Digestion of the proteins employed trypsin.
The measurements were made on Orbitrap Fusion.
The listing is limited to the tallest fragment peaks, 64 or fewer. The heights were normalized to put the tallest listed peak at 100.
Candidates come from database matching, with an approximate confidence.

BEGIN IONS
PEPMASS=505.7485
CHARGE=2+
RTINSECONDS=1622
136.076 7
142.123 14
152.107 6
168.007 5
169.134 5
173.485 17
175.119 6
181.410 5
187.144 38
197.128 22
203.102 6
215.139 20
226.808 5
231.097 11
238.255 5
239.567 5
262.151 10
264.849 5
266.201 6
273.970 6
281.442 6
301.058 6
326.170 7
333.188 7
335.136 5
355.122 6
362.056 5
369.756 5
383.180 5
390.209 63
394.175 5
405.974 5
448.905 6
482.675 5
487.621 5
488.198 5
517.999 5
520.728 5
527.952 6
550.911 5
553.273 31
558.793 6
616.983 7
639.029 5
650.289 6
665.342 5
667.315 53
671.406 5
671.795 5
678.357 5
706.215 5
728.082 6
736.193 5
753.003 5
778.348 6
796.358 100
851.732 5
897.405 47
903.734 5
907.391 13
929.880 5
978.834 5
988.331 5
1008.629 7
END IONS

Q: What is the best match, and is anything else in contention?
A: LTENYGASR (confident, 99%)

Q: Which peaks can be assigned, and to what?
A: 136.08 -> immonium Y, 175.12 -> y1, 187.14 -> a2, 197.13 -> b2-H2O, 203.10 -> internal-TE-CO, 215.14 -> b2, 231.10 -> internal-TE, 262.15 -> y2, 326.17 -> b3-H2O, 333.19 -> y3, 335.14 -> internal-NYG, 390.21 -> y4, 553.27 -> y5, 650.29 -> y6-NH3, 667.32 -> y6, 778.35 -> y7-H2O, 796.36 -> y7, 897.41 -> y8

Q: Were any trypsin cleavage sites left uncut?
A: No.

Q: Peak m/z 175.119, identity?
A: m/z 175.119 corresponds to y1, i.e. the last residue (R), charge 1+.

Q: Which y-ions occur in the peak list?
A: y1, y2, y3, y4, y5, y6, y7 and y8.

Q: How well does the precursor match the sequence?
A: theoretical_mz=505.7487; error=-0.4 ppm.